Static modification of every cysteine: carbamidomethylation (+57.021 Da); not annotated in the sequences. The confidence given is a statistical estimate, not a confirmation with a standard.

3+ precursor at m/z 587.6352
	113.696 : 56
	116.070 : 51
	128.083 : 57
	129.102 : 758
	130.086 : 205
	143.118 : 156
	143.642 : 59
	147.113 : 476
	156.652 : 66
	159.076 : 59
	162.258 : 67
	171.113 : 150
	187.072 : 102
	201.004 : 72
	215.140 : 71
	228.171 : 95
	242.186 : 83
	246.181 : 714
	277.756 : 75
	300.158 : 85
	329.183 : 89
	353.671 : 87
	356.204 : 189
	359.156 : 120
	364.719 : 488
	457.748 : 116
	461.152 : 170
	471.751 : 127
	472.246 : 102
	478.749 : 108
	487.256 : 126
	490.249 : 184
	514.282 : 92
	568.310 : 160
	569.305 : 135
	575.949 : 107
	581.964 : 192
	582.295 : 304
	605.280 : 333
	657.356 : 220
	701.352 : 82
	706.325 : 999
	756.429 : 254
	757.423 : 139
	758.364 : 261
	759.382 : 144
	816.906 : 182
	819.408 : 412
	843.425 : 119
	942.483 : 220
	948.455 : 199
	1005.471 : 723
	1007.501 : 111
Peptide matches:
* KDDKVAVGELTDEDVK [confident]
Formula: C74H125N19O30
Matched intensity: 79%
Bonds covered: 13 of 15
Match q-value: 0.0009
Order not fixed by the main ion series: V5-A6, E13-D14
Ions assigned:
	113.696 : 56 (unknown)
	116.070 : 51 (unknown)
	128.083 : 57 (unknown)
	129.102 : 758 (y1-H2O)
	130.086 : 205 (y1-NH3)
	143.118 : 156 (internal VA-CO)
	143.642 : 59 (unknown)
	147.113 : 476 (y1)
	156.652 : 66 (unknown)
	159.076 : 59 (internal GE-CO)
	162.258 : 67 (unknown)
	171.113 : 150 (internal VA)
	187.072 : 102 (internal GE)
	201.004 : 72 (unknown)
	215.140 : 71 (internal LT)
	228.171 : 95 (y2-H2O)
	242.186 : 83 (unknown)
	246.181 : 714 (y2)
	277.756 : 75 (unknown)
	300.158 : 85 (internal GEL)
	329.183 : 89 (b6++)
	353.671 : 87 (y6++)
	356.204 : 189 (unknown)
	359.156 : 120 (b3)
	364.719 : 488 (unknown)
	457.748 : 116 (unknown)
	461.152 : 170 (internal TDED)
	471.751 : 127 (b9++)
	472.246 : 102 (y4-H2O)
	478.749 : 108 (unknown)
	487.256 : 126 (b4)
	490.249 : 184 (y4)
	514.282 : 92 (unknown)
	568.310 : 160 (b5-H2O)
	569.305 : 135 (unknown)
	575.949 : 107 (unknown)
	581.964 : 192 (p-NH3+++)
	582.295 : 304 (p-NH3+++ isotope)
	605.280 : 333 (y5)
	657.356 : 220 (b6)
	701.352 : 82 (unknown)
	706.325 : 999 (y6)
	756.429 : 254 (b7)
	757.423 : 139 (unknown)
	758.364 : 261 (b14++)
	759.382 : 144 (y14++)
	816.906 : 182 (y15++)
	819.408 : 412 (y7)
	843.425 : 119 (unknown)
	942.483 : 220 (b9)
	948.455 : 199 (y8)
	1005.471 : 723 (y9)
	1007.501 : 111 (unknown)

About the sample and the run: The sample under study is from Xenopus laevis. Sample conditions: material: egg extract replicating chromatin; fraction: band 06. For digestion, trypsin was used. MS/MS acquired on Orbitrap Fusion Lumos.